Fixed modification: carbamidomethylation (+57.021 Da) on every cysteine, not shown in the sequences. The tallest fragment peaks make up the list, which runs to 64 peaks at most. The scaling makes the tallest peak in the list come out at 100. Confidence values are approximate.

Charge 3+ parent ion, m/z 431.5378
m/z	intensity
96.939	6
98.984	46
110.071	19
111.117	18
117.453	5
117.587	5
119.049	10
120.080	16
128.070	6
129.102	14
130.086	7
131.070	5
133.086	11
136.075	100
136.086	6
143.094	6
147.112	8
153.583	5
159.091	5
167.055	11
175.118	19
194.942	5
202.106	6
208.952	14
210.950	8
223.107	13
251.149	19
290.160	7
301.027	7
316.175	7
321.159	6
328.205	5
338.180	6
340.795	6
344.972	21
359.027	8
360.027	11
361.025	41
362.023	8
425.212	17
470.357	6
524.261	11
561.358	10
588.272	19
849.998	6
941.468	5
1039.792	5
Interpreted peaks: H immonium = 110.07; F immonium = 120.08; Y immonium = 136.08; y1 = 175.12; b2 = 251.15; b3-H2O = 290.16; y2 = 338.18; y3 = 425.21; b5-H2O = 524.26; y4 = 588.27
Putative peptide: HLGFSYYSYR
Reliability: 99%
PTMs: none
Molecular formula: C62H81N15O16
Theoretical neutral mass: 1291.5986 Da
Precursor error: -5.4 ppm
Cleavages seen: 5 of 9
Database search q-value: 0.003
Stretches of unproven order: H1-L2, G3-Y6

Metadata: Species: Nitrospira moscoviensis. The digest was prepared with trypsin. Which instrument? Q Exactive.